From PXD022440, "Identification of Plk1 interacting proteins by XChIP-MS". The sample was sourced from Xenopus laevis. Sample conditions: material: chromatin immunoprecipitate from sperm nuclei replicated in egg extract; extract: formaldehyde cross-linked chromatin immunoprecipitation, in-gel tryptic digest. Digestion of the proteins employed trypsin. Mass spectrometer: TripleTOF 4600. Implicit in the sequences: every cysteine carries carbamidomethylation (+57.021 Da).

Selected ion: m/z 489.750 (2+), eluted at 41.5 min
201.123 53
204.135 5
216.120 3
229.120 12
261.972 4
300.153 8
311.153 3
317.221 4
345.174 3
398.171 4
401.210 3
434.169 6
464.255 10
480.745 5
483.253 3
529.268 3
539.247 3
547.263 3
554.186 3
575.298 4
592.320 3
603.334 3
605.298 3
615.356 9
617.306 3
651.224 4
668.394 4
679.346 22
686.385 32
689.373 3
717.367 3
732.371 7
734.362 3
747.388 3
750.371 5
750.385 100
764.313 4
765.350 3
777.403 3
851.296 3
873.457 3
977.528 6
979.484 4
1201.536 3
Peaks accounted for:
ion	m/z
y(2)	204.135
y(3)	317.221
y(4)	464.255
y(5)	592.320
y(6)	679.346
y(7)	750.385
b(2)	229.120
b(3)	300.153
y(7)-CH4SO	686.385
y(7)-H2O	732.371
a(2)	201.123
p-H2O^2+	480.745
internal ASQM(ox)	434.169
Peptide matches:
1) DIASQM(ox)IGK	99%
Share of listed intensity explained: 71%
Bond coverage: 6 of 8
Precursor neutral mass: 977.485 Da
Residues the ladder does not order: D1-I2, G8-K9